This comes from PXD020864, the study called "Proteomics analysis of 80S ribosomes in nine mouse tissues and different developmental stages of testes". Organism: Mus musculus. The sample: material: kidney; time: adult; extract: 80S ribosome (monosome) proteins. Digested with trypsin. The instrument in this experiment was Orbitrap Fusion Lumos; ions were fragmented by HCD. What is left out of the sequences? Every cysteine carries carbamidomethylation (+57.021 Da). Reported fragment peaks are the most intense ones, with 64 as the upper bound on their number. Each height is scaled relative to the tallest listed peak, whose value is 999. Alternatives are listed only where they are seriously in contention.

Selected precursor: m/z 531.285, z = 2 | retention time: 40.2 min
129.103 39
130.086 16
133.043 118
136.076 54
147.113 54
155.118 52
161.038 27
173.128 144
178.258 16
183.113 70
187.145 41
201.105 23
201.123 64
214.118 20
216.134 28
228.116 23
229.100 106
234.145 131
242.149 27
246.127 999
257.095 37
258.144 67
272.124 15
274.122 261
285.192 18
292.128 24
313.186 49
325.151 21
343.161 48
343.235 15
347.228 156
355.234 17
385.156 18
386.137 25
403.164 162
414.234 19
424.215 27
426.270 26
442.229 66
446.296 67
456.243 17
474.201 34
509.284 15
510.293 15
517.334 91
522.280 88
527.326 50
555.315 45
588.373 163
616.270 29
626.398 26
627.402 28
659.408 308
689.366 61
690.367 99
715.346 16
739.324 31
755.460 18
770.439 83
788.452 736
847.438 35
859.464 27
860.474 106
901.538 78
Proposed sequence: CLEAAAVLSK
Reliability: 0.99
Modifications: only the fixed ones | Matched intensity: 77% | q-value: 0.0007 | Source protein: Pyruvate dehydrogenase E1 component subunit beta, mitochondrial (Pdhb, Q9D051) | Position in protein: 249-258 | Precursor neutral mass: 1060.555 Da | Residues whose order the peaks leave open: none
Ion assignments:
* 246.127 = a_2
* 788.452 = y_8
* 659.408 = y_7
* 274.122 = b_2
* 588.373 = y_6
* 403.164 = b_3
* 347.228 = y_3
* 173.128 = int. LS-28
* 234.145 = y_2
* 133.043 = a_1
* 517.334 = y_5
* 522.280 = p-18^2+
* 770.439 = y_8-18
* 901.538 = y_9
* 183.113 = int. LS-18
* 446.296 = y_4
* 201.123 = int. LS
* 147.113 = y_1
* 313.186 = int. AAAV
* 343.161 = int. EAAA
* 129.103 = y_1-18
* 474.201 = b_4
* 616.270 = b_6
* 216.134 = y_2-18
* 242.149 = int. AAV
* 214.118 = int. AAA
* 385.156 = b_3-18
* 355.234 = int. AAVL
* 715.346 = b_7
* 130.086 = y_1-17
* 272.124 = int. EAA